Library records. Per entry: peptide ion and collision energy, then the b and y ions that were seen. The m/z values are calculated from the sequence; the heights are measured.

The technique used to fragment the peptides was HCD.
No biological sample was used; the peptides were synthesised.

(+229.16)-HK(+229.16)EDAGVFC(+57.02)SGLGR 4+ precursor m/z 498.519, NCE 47
> 175.119:19% y1
> 184.118:4% b1^2
> 232.140:10% y2
> 285.181:2% b3^3
> 323.524:8% b4^3
> 345.224:6% y3
> 347.203:1% b5^3
> 362.747:9% b2^2
> 367.229:9% b1
> 402.246:19% y4
> 427.268:7% b3^2
> 484.782:100% b4^2
> 489.278:41% y5
> 520.300:26% b5^2
> 548.811:63% b6^2
> 598.345:6% b7^2
> 649.309:19% y6
> 796.377:4% y7
> 968.557:1% b4
> 1039.594:1% b5
> 1096.615:1% b6

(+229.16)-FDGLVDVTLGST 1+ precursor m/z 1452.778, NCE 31
> 377.239:5% b1
> 492.266:28% b2
> 549.287:10% b3
> 662.371:29% b4
> 761.440:25% b5
> 876.466:100% b6
> 975.535:36% b7
> 1076.583:29% b8
> 1189.667:13% b9
> 1246.688:11% b10
> 1333.720:7% b11

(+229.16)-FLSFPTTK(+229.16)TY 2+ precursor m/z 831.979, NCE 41
> 377.239:100% b1
> 490.323:64% b2
> 577.355:99% b3
> 640.387:22% y3
> 690.918:7% b8^2
> 724.423:41% b4
> 741.434:28% y4
> 821.476:3% b5
> 842.482:10% y5
> 922.524:9% b6
> 939.535:85% y6
> 1023.571:4% b7
> 1086.603:13% y7
> 1173.635:13% y8
> 1286.719:8% y9

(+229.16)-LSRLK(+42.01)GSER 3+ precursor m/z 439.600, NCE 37
> 175.119:100% y1
> 293.697:12% b3^2
> 304.162:8% y2
> 309.664:7% y5^2
> 343.254:19% b1
> 350.239:5% b4^2
> 391.194:7% y3
> 430.286:15% b2
> 435.292:12% b5^2
> 444.257:4% y7^2
> 448.215:97% y4
> 463.803:15% b6^2
> 487.773:19% y8^2
> 507.319:22% b7^2
> 571.840:58% b8^2
> 618.321:41% y5
> 699.471:49% b4
> 731.405:20% y6

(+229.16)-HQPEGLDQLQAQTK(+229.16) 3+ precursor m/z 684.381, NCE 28
> 248.147:1% b2^2
> 303.195:1% y3^2
> 361.195:3% b4^2
> 367.229:8% b1
> 376.276:25% y1
> 389.706:9% b5^2
> 402.742:3% y5^2
> 446.248:8% b6^2
> 459.285:2% y6^2
> 477.323:44% y2
> 495.288:27% b2
> 503.761:33% b7^2
> 523.314:1% y7^2
> 567.791:100% b8^2
> 605.382:47% y3
> 624.333:45% b9^2
> 676.419:73% y4
> 688.362:43% b10^2
> 721.383:6% b4
> 723.881:20% b11^2
> 778.405:5% b5
> 778.928:3% y12^2
> 787.910:5% b12^2
> 804.478:36% y5
> 838.434:2% b13^2
> 891.489:9% b6
> 917.562:6% y6
> 1006.516:16% b7
> 1045.620:2% y7
> 1134.574:11% b8
> 1160.647:1% y8
> 1247.658:11% b9
> 1375.717:2% b10

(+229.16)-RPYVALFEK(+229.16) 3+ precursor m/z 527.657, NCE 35
> 193.639:7% b1^2
> 323.697:13% b3^2
> 326.697:8% y3^2
> 373.232:19% b4^2
> 376.276:66% y1
> 386.271:11% b1
> 408.750:69% b5^2
> 465.292:55% b6^2
> 505.318:87% y2
> 538.826:22% b7^2
> 598.350:1% y8^2
> 603.348:20% b8^2
> 646.387:4% b3
> 652.387:100% y3
> 745.456:9% b4
> 765.471:29% y4
> 816.493:29% b5
> 836.508:21% y5
> 929.577:18% b6
> 935.576:3% y6
> 1076.645:5% b7
> 1195.692:4% y8
> 1205.688:6% b8